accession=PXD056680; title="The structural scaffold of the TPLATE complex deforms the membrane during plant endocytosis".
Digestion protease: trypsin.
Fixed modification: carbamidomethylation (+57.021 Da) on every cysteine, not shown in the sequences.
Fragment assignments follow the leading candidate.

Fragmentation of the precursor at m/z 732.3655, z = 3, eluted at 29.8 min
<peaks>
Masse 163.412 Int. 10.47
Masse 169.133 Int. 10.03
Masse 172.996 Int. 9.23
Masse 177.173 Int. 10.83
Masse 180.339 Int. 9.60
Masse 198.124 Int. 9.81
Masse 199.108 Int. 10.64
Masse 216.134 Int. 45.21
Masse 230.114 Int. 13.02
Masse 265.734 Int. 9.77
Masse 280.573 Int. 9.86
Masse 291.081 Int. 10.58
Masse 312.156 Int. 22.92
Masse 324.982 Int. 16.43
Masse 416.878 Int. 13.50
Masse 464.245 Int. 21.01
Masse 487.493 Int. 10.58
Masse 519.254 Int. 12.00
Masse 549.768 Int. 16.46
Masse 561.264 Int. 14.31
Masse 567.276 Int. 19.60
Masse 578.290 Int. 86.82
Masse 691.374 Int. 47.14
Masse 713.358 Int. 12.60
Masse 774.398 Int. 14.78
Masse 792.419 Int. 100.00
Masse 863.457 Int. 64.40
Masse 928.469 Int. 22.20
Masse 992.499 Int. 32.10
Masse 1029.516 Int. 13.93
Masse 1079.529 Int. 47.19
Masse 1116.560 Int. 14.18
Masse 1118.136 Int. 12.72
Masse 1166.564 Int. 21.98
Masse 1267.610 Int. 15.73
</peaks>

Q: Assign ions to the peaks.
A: {"464.245": "y4+", "578.290": "y5+ +N", "691.374": "y6+ +L", "792.419": "y7+ +T", "863.457": "y8+ +A", "992.499": "y9+ +E", "1079.529": "y10+ +S", "1166.564": "y11+ +S", "1267.610": "y12+ +T", "216.134": "b2+ +SK", "928.469": "b9+", "1029.516": "b10+ +T", "1116.560": "b11+ +S", "561.264": "y5-NH3+", "198.124": "b2-H2O+", "199.108": "b2-NH3+", "549.768": "b11-H2O++", "230.114": "int QT", "312.156": "int PVD"}

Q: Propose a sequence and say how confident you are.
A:
1) SKPVDSSVQTSSEATLNTTSR (99%)

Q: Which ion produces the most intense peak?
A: mz=792.419; ion=y7+; description=the last 7 residues (TLNTTSR), charge 1+